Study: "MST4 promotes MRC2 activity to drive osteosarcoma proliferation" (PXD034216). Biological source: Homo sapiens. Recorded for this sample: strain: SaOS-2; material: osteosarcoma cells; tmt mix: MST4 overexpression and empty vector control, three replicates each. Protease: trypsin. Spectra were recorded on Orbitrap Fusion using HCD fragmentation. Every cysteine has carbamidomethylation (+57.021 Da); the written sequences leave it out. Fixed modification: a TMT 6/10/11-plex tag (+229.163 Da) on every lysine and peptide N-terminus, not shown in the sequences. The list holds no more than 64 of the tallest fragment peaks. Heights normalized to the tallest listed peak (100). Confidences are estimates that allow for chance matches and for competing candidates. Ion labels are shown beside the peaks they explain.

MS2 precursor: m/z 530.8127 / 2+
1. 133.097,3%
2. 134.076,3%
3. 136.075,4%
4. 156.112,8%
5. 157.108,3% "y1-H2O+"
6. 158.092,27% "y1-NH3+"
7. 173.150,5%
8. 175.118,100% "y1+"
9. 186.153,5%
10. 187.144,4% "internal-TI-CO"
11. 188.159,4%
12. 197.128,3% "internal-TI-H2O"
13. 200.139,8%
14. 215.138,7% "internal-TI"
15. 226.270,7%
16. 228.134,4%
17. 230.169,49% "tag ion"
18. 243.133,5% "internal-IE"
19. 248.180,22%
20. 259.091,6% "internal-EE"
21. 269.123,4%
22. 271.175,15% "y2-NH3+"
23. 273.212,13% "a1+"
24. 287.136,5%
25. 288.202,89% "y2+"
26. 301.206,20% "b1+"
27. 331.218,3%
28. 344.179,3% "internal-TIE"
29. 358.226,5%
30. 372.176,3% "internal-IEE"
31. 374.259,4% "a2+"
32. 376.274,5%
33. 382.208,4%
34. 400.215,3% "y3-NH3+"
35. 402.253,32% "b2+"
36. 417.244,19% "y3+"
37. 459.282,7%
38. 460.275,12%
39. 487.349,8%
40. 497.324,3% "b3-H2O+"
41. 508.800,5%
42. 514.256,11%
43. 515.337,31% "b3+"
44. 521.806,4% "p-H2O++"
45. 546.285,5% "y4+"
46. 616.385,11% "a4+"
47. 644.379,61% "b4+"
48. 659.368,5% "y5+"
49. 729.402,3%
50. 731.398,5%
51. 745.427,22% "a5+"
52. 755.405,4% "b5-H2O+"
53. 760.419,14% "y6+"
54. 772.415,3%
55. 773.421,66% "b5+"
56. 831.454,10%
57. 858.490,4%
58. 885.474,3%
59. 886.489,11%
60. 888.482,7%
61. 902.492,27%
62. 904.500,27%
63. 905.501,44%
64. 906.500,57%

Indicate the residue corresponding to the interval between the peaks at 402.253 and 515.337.
The two peaks differ by 113.084; this matches leucine or isoleucine (L/I), residue mass 113.084.

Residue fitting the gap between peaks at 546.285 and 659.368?
Observed difference: 113.083. Matching residue: leucine or isoleucine (L/I). Residue mass: 113.084.

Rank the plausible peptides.
#1 ATIEELR - 99%

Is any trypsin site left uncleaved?
The peptide contains none.

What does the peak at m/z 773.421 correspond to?
The ion b5+ gives the peak at m/z 773.421; it corresponds to the first 5 residues (ATIEE), charge 1+.

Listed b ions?
b1, b2, b3, b4 and b5.

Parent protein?
E3 ubiquitin-protein ligase UHRF2 (UHRF2, Q96PU4), residues 23 to 29.